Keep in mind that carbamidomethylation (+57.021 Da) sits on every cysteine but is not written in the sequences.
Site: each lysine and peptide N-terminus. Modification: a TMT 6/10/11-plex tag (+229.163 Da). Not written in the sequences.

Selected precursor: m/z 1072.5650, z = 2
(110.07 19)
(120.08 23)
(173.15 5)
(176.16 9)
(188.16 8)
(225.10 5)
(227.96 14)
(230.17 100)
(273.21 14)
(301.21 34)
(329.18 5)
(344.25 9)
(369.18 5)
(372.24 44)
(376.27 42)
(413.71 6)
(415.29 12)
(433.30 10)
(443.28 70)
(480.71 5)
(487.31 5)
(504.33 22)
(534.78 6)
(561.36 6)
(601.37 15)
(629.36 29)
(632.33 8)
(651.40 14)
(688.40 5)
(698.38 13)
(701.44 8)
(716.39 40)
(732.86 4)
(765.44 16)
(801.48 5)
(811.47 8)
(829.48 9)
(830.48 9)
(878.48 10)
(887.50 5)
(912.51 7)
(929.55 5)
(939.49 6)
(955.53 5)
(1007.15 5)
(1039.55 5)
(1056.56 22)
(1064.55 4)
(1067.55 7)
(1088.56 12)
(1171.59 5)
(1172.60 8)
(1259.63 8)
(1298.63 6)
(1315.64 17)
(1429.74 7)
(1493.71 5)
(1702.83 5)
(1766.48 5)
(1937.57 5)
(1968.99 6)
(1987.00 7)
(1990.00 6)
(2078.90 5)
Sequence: AAAWSIGSDGSFNFQK
Match probability: 0.99
Mods: only the fixed ones | Theoretical neutral mass: 2143.1104 Da | Precursor error: +2.4 ppm | Bond coverage: 13 of 15 | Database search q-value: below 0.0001 | Taxon: Drosophila melanogaster | Order taken from the database: G7-S8, G10-S11
Peak assignments: 120.08: imm F, 230.17: whole tag, 273.21: a1, 301.21: b1, 344.25: a2, 372.24: b2, 376.27: y1, 415.29: a3, 443.28: b3, 487.31: y2-NH3, 504.33: y2, 601.37: a4, 629.36: b4, 651.40: y3, 688.40: a5, 698.38: b5-H2O, 716.39: b5, 765.44: y4, 801.48: a6, 811.47: b6-H2O, 829.48: b6, 830.48: b6 iso1, 912.51: y5, 1056.56: y7, 1088.56: b9, 1171.59: y8, 1315.64: y10, 1493.71: b13

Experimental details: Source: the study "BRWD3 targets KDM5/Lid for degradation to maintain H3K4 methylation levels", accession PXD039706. The sample was taken from Drosophila melanogaster. Sample details: material: embryos; time: 18-24 h after egg laying; extract: anti-HA immunoprecipitation; mixed conditions: BRWD3-HA IP and Oregon-R control IP, 3 replicates each. Proteins were proteolysed with trypsin. How were the spectra acquired? On Orbitrap Fusion, using HCD.